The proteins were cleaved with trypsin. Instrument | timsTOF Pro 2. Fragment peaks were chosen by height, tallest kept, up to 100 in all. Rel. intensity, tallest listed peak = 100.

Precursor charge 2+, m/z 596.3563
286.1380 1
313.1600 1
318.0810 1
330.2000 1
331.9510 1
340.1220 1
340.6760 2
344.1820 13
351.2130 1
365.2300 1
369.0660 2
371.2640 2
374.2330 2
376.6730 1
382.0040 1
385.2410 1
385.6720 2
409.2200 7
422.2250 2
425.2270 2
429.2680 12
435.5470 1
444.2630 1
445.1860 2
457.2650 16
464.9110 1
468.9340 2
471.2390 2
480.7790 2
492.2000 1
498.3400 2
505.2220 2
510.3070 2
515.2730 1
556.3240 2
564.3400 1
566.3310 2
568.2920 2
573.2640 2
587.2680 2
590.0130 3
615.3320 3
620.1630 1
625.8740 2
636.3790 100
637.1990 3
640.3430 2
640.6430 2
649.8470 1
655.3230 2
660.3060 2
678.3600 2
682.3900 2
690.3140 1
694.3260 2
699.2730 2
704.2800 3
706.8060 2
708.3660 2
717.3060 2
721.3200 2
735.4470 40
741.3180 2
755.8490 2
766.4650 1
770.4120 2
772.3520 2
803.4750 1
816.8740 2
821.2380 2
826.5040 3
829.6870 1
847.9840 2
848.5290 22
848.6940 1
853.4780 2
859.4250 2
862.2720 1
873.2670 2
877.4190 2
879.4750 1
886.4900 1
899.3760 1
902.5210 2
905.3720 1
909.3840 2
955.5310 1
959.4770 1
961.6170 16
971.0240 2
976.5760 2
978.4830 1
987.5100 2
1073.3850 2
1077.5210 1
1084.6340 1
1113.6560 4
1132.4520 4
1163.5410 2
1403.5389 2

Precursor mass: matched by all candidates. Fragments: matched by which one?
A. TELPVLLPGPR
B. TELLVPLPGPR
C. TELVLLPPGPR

(B)

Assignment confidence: confident
Matched peaks:
344.18 → b3
409.22 → y4-NH3
429.27 → a4
457.27 → b4
556.32 → b5
636.38 → y6
735.45 → y7
766.47 → b7
848.53 → y8
902.52 → b9-H2O
961.62 → y9